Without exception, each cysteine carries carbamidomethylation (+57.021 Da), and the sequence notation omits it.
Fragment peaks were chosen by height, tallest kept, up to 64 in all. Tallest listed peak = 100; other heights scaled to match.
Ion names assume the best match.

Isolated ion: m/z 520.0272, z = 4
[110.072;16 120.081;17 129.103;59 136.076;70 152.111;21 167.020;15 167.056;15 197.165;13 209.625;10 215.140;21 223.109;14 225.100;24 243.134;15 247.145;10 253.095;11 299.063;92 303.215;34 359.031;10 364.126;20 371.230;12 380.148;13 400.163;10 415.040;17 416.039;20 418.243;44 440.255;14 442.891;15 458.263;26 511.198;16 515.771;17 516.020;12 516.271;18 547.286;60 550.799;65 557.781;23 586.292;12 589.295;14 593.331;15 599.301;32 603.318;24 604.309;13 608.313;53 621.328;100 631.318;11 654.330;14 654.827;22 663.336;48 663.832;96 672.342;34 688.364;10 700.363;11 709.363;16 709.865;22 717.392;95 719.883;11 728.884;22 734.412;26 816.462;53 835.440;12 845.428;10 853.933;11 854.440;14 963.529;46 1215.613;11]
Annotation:
110.07	H immonium
120.08	F immonium
129.10	y(1)-H2O
136.08	Y immonium
152.11	y(2)^2
209.63	y(3)^2
215.14	int LE-CO
225.10	int N(deam)H-CO
243.13	int LE
247.15	int FV
253.10	int N(deam)H
303.22	y(2)
371.23	b(3)
380.15	int ESY
400.16	int N(deam)HF
418.24	y(3)
440.26	b(4)-H2O
458.26	b(4)
515.77	p-NH3^4
516.02	p-NH3^4+i
516.27	p-NH3^4+2i
547.29	y(4)
550.80	y(9)^2
557.78	b(9)^2
593.33	a(5)
599.30	y(10)-H2O^2
603.32	b(5)-H2O
608.31	y(10)^2
621.33	b(5)
631.32	b(10)^2
663.34	y(11)-H2O^2
663.83	y(11)-NH3^2
672.34	y(11)^2
700.36	y(6)-NH3
709.36	b(12)^2
709.87	b(12)^2+i
717.39	y(6)
719.88	y(12)-H2O^2
728.88	y(12)^2
734.41	b(6)
816.46	y(7)
853.93	y(14)^2
854.44	y(14)^2+i
963.53	y(8)
1215.61	y(10)
Possible sequences:
* KLESYLQN(deam)HFVGLEDRK (98%)
Calculated mass: 2076.0640 Da
Precursor mass error: +7.5 ppm
Share of listed intensity explained: 80%
Protein match: Terminal nucleotidyltransferase 5A (TENT5A, Q96IP4)
Protein positions: 335-351
Neutral mass: 2076.080 Da
Stretches of unproven order: K1-E3, R16-K17

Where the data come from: The sample was obtained from Homo sapiens. Cleaved with trypsin. Tandem mass spectra were obtained by HCD.